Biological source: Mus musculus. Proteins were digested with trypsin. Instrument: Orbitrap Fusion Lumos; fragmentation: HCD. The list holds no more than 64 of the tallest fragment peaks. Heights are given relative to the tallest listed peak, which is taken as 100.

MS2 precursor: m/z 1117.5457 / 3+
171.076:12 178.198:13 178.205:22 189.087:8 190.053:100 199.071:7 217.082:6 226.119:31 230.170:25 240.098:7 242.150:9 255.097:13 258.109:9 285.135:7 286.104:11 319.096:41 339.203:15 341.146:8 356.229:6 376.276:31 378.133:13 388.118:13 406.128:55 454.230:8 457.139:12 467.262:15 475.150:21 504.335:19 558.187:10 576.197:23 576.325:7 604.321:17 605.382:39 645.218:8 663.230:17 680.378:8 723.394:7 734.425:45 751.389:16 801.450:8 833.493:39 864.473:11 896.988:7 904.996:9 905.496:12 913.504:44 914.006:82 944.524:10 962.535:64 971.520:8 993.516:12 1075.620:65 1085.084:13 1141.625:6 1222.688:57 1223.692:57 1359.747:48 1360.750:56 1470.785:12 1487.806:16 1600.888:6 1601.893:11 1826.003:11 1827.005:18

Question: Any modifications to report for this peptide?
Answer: Yes. What should be reported: acetylation on the N-terminus, oxidation on M1 and a TMT 6/10/11-plex tag on K29.

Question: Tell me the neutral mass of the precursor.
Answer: 3349.615 Da, found by subtracting 1.00728 from the m/z and multiplying the difference by 3.

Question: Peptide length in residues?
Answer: Residues: 29.

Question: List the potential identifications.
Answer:
  (+42.01)-M(+15.99)ESSTSSSGSALGAVDPQLQHFIEVETQK(+229.16) | 99%

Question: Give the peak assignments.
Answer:
- 171.08: int. ST-H2O
- 189.09: int. ST
- 190.05: b1
- 199.07: int. ES-H2O
- 217.08: int. ES
- 226.12: int. PQ
- 230.17: cleaved tag
- 242.15: int. QL
- 255.10: b2-CH4SO
- 285.14: int. HF
- 319.10: b2
- 339.20: int. PQL
- 341.15: int. DPQ
- 376.28: y1
- 378.13: a3
- 388.12: b3-H2O
- 406.13: b3
- 454.23: int. DPQL
- 467.26: int. PQLQ
- 475.15: b4-H2O
- 504.34: y2
- 576.20: b5-H2O
- 604.32: int. PQLQH
- 605.38: y3
- 663.23: b6-H2O
- 680.38: y9++
- 734.43: y4
- 751.39: int. PQLQHF
- 833.49: y5
- 905.00: y13-NH3++
- 905.50: y13-NH3++ isotope
- 913.50: y13++
- 914.01: y13++ isotope
- 944.52: y6-H2O
- 962.54: y6
- 1075.62: y7
- 1222.69: y8
- 1223.69: y8 isotope
- 1359.75: y9
- 1360.75: y9 isotope
- 1470.79: y10-NH3
- 1487.81: y10
- 1600.89: y11
- 1601.89: y11 isotope
- 1826.00: y13
- 1827.01: y13 isotope

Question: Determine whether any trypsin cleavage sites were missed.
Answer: None were missed.

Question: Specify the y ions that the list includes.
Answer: y1, y2, y3, y4, y5, y6, y7, y8, y9, y10, y11 and y13.